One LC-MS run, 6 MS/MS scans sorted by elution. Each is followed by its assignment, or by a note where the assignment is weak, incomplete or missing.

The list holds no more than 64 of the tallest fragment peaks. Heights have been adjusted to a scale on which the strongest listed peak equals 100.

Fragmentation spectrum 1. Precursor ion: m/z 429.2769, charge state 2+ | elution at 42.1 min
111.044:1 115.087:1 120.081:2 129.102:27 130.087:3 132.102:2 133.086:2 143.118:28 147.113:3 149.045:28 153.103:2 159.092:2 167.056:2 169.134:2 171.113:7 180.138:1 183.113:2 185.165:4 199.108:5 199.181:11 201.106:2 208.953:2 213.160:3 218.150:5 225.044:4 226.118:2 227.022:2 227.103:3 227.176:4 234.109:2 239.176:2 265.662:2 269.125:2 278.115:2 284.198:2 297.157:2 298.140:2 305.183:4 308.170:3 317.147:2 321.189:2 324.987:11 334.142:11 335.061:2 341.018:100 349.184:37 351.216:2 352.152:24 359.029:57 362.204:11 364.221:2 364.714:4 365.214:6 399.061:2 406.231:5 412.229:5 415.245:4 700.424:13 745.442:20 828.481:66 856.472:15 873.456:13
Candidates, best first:
* AVIIVGSAK, probability 0.75
* LGLVISGAK, probability 0.15
More than one sequence is compatible with the scan.
Observed mass: 856.539 Da
Ion assignments for the leading candidate: 143.118 [a2], 129.102 [y1-H2O], 362.204 [y4], 171.113 [b2], 218.150 [y2], 305.183 [y3], 130.087 [y1-NH3], 147.113 [y1], 284.198 [b3], 153.103 [b2-H2O]

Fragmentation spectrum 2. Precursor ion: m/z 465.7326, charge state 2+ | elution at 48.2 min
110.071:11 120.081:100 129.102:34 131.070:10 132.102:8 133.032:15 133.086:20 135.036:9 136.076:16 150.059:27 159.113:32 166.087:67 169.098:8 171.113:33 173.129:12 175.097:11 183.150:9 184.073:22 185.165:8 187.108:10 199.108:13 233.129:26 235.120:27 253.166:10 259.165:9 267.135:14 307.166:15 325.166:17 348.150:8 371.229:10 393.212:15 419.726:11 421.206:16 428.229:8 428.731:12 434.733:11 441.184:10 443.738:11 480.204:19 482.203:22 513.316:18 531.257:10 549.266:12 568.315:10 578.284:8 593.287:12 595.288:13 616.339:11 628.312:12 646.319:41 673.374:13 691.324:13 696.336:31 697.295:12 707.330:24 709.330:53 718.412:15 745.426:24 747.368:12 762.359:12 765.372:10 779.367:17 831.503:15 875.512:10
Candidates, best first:
* VSFVGSSTF, probability 0.55
* something unlisted, probability 0.45
Observed mass: 929.451 Da
Ion assignments: 120.081 [imm F], 166.087 [y1], 646.319 [b7-H2O], 159.113 [a2], 480.204 [y5-H2O], 267.135 [y2], 747.368 [b8-H2O], 187.108 [b2], 765.372 [b8], 169.098 [b2-H2O]

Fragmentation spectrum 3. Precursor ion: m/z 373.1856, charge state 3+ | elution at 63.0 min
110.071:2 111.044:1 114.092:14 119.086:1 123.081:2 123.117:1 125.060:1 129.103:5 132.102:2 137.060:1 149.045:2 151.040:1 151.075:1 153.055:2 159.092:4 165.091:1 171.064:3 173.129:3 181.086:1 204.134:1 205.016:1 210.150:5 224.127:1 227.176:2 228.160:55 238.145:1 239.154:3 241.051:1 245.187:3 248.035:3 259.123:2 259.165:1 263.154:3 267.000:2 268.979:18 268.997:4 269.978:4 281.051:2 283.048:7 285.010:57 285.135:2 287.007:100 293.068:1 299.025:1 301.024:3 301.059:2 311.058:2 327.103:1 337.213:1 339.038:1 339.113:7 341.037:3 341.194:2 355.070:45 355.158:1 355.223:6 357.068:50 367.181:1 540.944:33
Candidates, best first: unknown
Observed mass: 1116.535 Da

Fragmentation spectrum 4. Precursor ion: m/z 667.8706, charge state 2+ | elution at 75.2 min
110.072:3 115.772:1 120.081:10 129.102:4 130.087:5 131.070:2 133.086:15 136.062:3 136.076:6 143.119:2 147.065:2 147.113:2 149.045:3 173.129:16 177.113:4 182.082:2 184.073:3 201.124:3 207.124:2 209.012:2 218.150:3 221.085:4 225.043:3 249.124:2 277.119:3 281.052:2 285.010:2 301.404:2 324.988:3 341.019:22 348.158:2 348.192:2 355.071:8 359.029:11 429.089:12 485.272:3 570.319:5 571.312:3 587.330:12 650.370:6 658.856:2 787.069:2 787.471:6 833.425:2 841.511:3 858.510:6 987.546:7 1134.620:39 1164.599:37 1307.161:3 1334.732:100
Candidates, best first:
* SIFEAAKQELAK, probability 0.98
Theoretical neutral mass: 1333.7242 Da | Explained intensity: 53% | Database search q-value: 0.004 | From protein: Patatin-like phospholipase domain-containing protein 6 (PNPLA6, Q8IY17) | Observed mass: 1333.727 Da
Ion assignments: 1334.732 [precursor], 1134.620 [y10], 173.129 [a2], 120.081 [imm F], 987.546 [y9], 858.510 [y8], 787.471 [y7], 570.319 [y5-H2O], 130.087 [y1-NH3], 129.102 [y1-H2O], 218.150 [y2], 201.124 [b2], 485.272 [y9-H2O 2+], 571.312 [y5-NH3], 658.856 [precursor-H2O 2+], 147.113 [y1], 348.158 [internal FEA], 348.192 [b3]

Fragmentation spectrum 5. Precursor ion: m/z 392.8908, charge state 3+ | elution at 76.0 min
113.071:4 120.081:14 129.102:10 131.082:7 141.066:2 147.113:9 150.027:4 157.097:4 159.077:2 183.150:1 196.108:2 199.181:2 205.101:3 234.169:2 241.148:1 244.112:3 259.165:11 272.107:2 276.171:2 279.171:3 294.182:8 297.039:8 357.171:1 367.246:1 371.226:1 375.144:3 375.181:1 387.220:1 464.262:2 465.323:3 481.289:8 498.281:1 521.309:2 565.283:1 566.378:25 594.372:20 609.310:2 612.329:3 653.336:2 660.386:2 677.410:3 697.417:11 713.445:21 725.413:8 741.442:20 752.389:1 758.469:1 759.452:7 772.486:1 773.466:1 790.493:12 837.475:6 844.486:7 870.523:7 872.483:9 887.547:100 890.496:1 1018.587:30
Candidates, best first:
* GTMPLRNIFK, probability 0.99
Theoretical neutral mass: 1175.6485 Da | Explained intensity: 61% | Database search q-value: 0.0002 | From protein: Very-long-chain enoyl-CoA reductase (TECR, Q9NZ01) | Observed mass: 1175.651 Da
Ion assignments: 887.547 [y7], 1018.587 [y8], 741.442 [internal PLRNIF], 594.372 [internal PLRNI], 120.081 [imm F], 790.493 [y6], 129.102 [y1-H2O], 147.113 [y1], 481.289 [internal PLRN], 294.182 [y2], 870.523 [y7-NH3], 131.082 [a2], 677.410 [y5], 159.077 [b2], 272.107 [b3-H2O], 141.066 [b2-H2O], 660.386 [y5-NH3], 521.309 [y4], 276.171 [y2-H2O], 367.246 [internal PLR], 773.466 [y6-NH3], 752.389 [b7-H2O]

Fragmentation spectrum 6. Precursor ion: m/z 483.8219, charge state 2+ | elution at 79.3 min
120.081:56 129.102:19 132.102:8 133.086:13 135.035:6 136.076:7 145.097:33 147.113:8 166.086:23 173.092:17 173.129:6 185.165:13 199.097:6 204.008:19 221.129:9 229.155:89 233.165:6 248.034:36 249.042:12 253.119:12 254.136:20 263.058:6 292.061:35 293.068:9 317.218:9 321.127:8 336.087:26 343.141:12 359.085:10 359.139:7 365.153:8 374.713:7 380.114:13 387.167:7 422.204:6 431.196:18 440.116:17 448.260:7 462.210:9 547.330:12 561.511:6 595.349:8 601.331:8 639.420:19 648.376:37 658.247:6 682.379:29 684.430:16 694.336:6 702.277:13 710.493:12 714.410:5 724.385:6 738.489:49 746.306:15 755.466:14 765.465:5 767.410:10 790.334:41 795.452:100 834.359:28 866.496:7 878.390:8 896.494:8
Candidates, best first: unassigned
Observed mass: 965.629 Da
A peptide near this m/z would explain some peaks: ATFTVMGLK/2 at m/z 484.27, with 147.113 [y1], 173.092 [b2], 317.218 [y3], 448.260 [y4], 547.330 [y5], 648.376 [y6], 896.494 [y8]

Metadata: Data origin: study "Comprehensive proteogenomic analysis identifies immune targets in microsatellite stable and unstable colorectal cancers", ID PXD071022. Species: Homo sapiens. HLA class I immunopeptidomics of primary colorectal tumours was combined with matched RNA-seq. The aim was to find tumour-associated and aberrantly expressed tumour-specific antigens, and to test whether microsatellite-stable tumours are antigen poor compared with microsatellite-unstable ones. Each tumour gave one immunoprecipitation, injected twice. Sample conditions: material: primary tumor tissue (colon); clinical group: colorectal adenocarcinoma; extract: HLA class I peptides (W6/32 immunoprecipitation). Proteolytic digestion was not part of the sample preparation. Acquired on Orbitrap Ascend.